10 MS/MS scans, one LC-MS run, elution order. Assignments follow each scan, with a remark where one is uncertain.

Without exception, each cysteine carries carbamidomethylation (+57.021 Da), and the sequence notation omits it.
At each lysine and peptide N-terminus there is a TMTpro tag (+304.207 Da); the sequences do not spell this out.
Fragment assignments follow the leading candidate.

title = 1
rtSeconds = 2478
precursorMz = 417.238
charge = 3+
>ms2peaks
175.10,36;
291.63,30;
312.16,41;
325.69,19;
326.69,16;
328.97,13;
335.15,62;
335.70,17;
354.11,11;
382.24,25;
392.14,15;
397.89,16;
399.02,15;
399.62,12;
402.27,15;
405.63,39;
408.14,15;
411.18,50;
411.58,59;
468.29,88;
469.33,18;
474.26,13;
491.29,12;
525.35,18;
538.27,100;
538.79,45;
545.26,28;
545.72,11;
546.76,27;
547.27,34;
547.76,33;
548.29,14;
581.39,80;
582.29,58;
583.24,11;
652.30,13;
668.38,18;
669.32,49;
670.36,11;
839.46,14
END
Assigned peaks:
* 175.10 = y1
* 291.63 = y5^2
* 312.16 = y2
* 335.15 = y6^2
* 392.14 = y7^2
* 411.18 = y3
* 468.29 = b1
* 469.33 = b1 13C
* 525.35 = y4
* 538.27 = b7^2
* 581.39 = b2
* 652.30 = y6-NH3
* 668.38 = b3
* 669.32 = y6
* 670.36 = y6 13C
* 839.46 = b5
Leading candidate: YISGNVHR, probability 99%
PTMs: only the fixed ones
Organism: Streptomyces formicae
Neutral mass: 1248.692 Da
Cleavage: one end was not made by the enzyme

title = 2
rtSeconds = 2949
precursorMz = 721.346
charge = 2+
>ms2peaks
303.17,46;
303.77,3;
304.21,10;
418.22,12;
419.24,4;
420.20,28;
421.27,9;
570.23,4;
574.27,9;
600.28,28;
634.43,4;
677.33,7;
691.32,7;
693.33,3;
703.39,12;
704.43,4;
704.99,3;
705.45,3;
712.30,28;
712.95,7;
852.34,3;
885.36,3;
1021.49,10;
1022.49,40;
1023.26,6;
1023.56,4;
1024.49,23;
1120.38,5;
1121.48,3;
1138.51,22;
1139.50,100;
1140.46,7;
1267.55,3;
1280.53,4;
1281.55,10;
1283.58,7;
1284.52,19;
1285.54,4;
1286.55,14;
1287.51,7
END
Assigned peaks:
* 303.17 = y2
* 418.22 = y3
* 419.24 = y3 13C
* 420.20 = b1
* 421.27 = b1 13C
* 1021.49 = y8
* 1120.38 = b7-H2O
* 1121.48 = b7-H2O 13C
* 1138.51 = b7
Leading candidate: DHFFGDDQR at M+1, probability 95%
PTMs: only the fixed ones
Organism: Streptomyces formicae
Neutral mass: 1440.677 Da (M+1 peak)

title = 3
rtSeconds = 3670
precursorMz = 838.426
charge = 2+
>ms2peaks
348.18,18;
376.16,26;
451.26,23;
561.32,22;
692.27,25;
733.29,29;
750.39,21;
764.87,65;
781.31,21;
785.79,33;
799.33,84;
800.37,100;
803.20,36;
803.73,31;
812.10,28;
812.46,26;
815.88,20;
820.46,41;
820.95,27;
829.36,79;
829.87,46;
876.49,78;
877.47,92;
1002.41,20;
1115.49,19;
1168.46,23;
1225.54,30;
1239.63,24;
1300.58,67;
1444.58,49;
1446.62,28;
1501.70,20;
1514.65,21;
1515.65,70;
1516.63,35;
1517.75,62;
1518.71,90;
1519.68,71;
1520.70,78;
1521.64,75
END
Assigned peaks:
* 348.18 = a1
* 376.16 = b1
* 561.32 = b3
* 733.29 = a5
* 800.37 = y6
* 829.36 = parent-H2O^2
* 876.49 = b6
* 1002.41 = y8
* 1115.49 = y9
* 1168.46 = b8
* 1225.54 = y10-H2O
* 1300.58 = y11
* 1444.58 = b10
* 1501.70 = b11
Leading candidate: AGQLSDQ[Deamidated]YFEGR, probability 35%
Neutral mass: 1674.837 Da

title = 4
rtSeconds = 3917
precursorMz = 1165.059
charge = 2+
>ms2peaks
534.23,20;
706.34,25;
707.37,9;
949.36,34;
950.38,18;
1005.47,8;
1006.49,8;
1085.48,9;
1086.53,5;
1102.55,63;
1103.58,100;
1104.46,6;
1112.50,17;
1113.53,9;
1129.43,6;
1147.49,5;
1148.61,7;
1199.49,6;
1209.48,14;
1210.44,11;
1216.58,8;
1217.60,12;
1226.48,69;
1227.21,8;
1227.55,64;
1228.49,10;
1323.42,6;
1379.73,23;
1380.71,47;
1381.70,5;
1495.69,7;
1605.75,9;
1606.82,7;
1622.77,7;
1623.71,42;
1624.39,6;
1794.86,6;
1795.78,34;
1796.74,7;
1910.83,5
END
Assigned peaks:
* 534.23 = b2
* 706.34 = b4
* 707.37 = b4 13C
* 949.36 = b6
* 950.38 = b6 13C
* 1005.47 = y8
* 1085.48 = y9-NH3
* 1086.53 = y9-NH3 13C
* 1102.55 = y9
* 1112.50 = b7
* 1113.53 = b7 13C
* 1199.49 = y10-NH3
* 1209.48 = b8-NH3
* 1210.44 = b8-NH3 13C
* 1216.58 = y10
* 1226.48 = b8
* 1323.42 = b9
* 1379.73 = y11
* 1605.75 = y13-NH3
* 1606.82 = y13-NH3 13C
* 1622.77 = y13
* 1795.78 = b13-NH3
* 1796.74 = b13-NH3 13C
Leading candidate: NDGDQDYNPPTYQIDLR at M+1, probability 75% / NDGDQDYN[Deamidated]PPTYQIDLR, probability 10% / NDGDQDYNPPTYQ[Deamidated]IDLR, probability 5%
A deamidated peptide is hard to tell from a heavier isotope of the unmodified one.
Organism: Streptomyces formicae
Neutral mass: 2328.103 Da (M+1 peak)

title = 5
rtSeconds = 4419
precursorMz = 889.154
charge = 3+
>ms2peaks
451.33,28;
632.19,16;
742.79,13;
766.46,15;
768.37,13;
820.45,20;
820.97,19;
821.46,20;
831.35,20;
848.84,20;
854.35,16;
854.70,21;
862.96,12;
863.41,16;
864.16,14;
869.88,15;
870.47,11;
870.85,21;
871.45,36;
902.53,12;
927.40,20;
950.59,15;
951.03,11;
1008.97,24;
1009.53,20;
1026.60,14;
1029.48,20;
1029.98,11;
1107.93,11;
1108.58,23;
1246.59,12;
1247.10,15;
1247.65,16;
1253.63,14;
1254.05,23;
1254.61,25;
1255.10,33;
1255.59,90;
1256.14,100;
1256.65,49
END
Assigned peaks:
* 451.33 = y1
* 766.46 = y3
* 820.45 = b13^2
* 869.88 = b14^2
* 902.53 = y13^2
* 951.03 = y14^2
* 1029.48 = y15^2
* 1107.93 = b17^2
Leading candidate: STDRPNIVAGPVQVCWEK at M+1, probability 65%
Neutral mass: 2664.440 Da (M+1 peak)

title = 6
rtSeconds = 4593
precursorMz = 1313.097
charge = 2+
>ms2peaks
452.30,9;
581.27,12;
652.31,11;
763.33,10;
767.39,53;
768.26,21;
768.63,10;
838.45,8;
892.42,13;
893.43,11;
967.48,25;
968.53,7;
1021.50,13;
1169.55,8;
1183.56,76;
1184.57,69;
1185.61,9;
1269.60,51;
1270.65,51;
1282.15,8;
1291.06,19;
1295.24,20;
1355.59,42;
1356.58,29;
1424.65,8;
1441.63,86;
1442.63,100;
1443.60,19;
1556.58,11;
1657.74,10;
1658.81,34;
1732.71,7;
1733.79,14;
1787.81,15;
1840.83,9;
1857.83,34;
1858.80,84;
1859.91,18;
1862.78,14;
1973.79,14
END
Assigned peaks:
* 452.30 = b1
* 581.27 = b2
* 652.31 = b3
* 763.33 = y7
* 767.39 = b4
* 768.26 = b4 13C
* 838.45 = b5
* 892.42 = y8
* 967.48 = b6
* 968.53 = b6 13C
* 1021.50 = y9
* 1183.56 = b8
* 1184.57 = b8 13C
* 1269.60 = y11
* 1355.59 = b10
* 1356.58 = b10 13C
* 1424.65 = y13-NH3
* 1441.63 = y13
* 1556.58 = y14
* 1657.74 = y15
* 1732.71 = b13
* 1840.83 = y17-NH3
* 1857.83 = y17
Leading candidate: FEADAETN[Deamidated]GDTFEETLGTTDR at M+1, probability 90%
PTMs: deamidation on N8
Organism: Streptomyces formicae
Neutral mass: 2624.179 Da (M+1 peak)

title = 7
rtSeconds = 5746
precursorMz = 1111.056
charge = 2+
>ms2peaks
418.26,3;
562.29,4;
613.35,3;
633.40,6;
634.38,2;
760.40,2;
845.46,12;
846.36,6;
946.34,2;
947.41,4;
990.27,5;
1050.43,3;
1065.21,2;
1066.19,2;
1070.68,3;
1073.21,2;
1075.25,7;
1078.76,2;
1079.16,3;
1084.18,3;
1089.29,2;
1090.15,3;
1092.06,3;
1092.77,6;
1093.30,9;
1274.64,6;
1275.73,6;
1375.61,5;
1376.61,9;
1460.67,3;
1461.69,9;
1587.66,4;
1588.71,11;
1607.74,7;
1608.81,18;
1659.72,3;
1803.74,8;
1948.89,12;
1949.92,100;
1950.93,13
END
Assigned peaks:
* 418.26 = b1
* 562.29 = b3
* 613.35 = y5
* 633.40 = b4
* 634.38 = b4 13C
* 760.40 = y6
* 845.46 = b6
* 846.36 = b6 13C
* 946.34 = y7
* 1274.64 = b10
* 1375.61 = y11
* 1460.67 = b11
* 1587.66 = y13
* 1607.74 = b12
* 1948.89 = b15
Leading candidate: IGSAPDSWGVWFPEDPR at M+1, probability 99%
PTMs: only the fixed ones
Organism: Streptomyces formicae
Neutral mass: 2220.097 Da (M+1 peak)

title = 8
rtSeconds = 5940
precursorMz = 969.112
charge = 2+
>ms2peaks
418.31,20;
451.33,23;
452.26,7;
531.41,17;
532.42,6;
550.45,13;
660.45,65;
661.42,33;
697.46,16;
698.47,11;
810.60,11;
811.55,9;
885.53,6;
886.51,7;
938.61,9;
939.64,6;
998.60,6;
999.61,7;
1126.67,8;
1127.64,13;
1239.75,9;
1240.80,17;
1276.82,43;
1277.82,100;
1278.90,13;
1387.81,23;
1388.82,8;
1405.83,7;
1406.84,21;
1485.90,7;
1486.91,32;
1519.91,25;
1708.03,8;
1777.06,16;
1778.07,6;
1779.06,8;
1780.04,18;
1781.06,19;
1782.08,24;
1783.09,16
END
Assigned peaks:
* 418.31 = b1
* 451.33 = y1
* 452.26 = y1 13C
* 531.41 = b2
* 550.45 = y2
* 660.45 = b3
* 661.42 = b3 13C
* 697.46 = y3
* 810.60 = y4
* 885.53 = b5
* 938.61 = y5
* 939.64 = y5 13C
* 998.60 = b6
* 1126.67 = b7
* 1239.75 = b8
* 1276.82 = y8
* 1387.81 = y9-H2O
* 1405.83 = y9
* 1485.90 = b10
Leading candidate: LLEPQLQLFVK at M+1, probability 95%
PTMs: only the fixed ones
Organism: Streptomyces formicae
Neutral mass: 1936.209 Da (M+1 peak)

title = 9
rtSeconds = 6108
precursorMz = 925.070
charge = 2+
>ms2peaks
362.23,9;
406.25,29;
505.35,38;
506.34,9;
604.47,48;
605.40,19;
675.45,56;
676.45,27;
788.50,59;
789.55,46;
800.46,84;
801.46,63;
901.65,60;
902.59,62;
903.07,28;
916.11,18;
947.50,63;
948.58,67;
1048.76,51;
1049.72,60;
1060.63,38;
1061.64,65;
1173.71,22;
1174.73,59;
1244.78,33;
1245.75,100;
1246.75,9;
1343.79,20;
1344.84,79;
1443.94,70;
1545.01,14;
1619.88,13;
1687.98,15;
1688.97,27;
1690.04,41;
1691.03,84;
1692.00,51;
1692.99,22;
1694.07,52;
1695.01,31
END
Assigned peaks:
* 406.25 = b1
* 505.35 = b2
* 506.34 = b2 13C
* 604.47 = b3
* 605.40 = b3 13C
* 675.45 = b4
* 676.45 = b4 13C
* 788.50 = b5
* 800.46 = y8
* 901.65 = b6
* 947.50 = y9
* 1048.76 = b7
* 1060.63 = y10
* 1173.71 = y11
* 1244.78 = y12
* 1343.79 = y13
Leading candidate: TVVALLFPAGTVTVR at M+1, probability 99%
PTMs: only the fixed ones
Organism: Streptomyces formicae
Neutral mass: 1848.125 Da (M+1 peak)

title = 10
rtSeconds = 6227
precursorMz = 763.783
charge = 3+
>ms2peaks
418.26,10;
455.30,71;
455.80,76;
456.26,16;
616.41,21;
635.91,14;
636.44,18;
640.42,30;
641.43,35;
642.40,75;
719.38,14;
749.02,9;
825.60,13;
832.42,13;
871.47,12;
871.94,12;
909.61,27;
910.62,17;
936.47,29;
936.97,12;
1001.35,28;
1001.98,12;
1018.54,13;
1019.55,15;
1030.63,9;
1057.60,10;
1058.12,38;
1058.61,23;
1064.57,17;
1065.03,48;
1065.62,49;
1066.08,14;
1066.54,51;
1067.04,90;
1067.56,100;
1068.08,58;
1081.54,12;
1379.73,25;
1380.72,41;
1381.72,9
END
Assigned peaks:
* 418.26 = b1
* 455.30 = y8^2 or y4-NH3
* 635.91 = y11^2
* 640.42 = y6
* 719.38 = b4
* 832.42 = b5
* 871.94 = y16^2
* 909.61 = y8
* 910.62 = y8 13C
* 1001.35 = b16^2
* 1018.54 = b7
* 1057.60 = b17^2
* 1379.73 = b10
Leading candidate: IETAIGEVFDLRPAAIIR at M+1, probability 99%
PTMs: only the fixed ones
Organism: Streptomyces formicae
Neutral mass: 2288.327 Da (M+1 peak)

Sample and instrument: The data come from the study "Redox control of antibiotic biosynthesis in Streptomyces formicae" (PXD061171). The origin of the sample is Streptomyces formicae. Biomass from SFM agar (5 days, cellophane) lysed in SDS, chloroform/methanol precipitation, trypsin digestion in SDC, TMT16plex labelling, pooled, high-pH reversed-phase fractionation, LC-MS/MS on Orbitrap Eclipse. Sample details: material: whole-cell biomass; medium: SFM agar; time: 5 days growth. Proteolysis was carried out with trypsin. Instrument = Orbitrap Eclipse; fragmentation = CID. Fragment masses are of low resolution, good to about 0.5 m/z.